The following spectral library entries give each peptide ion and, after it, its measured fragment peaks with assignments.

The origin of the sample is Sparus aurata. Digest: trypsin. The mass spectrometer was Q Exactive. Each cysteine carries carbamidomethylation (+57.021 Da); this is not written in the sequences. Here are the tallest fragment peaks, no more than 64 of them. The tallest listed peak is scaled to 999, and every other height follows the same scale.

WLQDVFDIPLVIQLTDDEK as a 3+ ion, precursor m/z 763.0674
157.132 130
159.090 269 imm. W
169.132 142
171.111 207
173.127 999
175.118 152
183.148 576 int. IP-CO
185.127 116
185.164 144 int. LV-CO
187.107 118
196.448 121
197.127 141 int. LT-H2O
199.179 165
201.122 474 int. DI-CO
211.142 680 int. IP
213.158 124 int. LV
215.137 171 int. LT
216.096 125
227.174 115
229.117 156 int. DI
240.132 193
242.148 366 int. LQ
258.142 321 y2-H2O
263.100 222 int. FD
272.173 326 a2
276.153 290 y2
300.153 131
300.168 148 b2
310.210 318 int. PLV
325.184 113
332.106 122 int. TDD
343.157 131 int. QDV
362.170 112 int. DVF
391.179 218 y3
442.014 140
477.195 209 int. DVFD
506.207 184 y4
526.226 107 b4-NH3
543.253 136 b4
551.353 143 int. PLVIQ
585.369 113
590.278 110
605.252 198
607.253 554 y5
614.326 238 a5
635.845 226 y11(2+)
642.320 189 b5
685.419 170
720.334 679 y6
785.807 150
830.382 171 y7-H2O
831.369 290 y7-NH3
848.391 370 y7
904.412 357 b7
949.426 116
961.474 729 y8
989.513 110
1017.496 426 b8
1060.543 523 y9
1174.634 134
1196.535 102
1270.679 258 y11
1271.687 319 y11 M+1
1768.077 146
Probability: 99%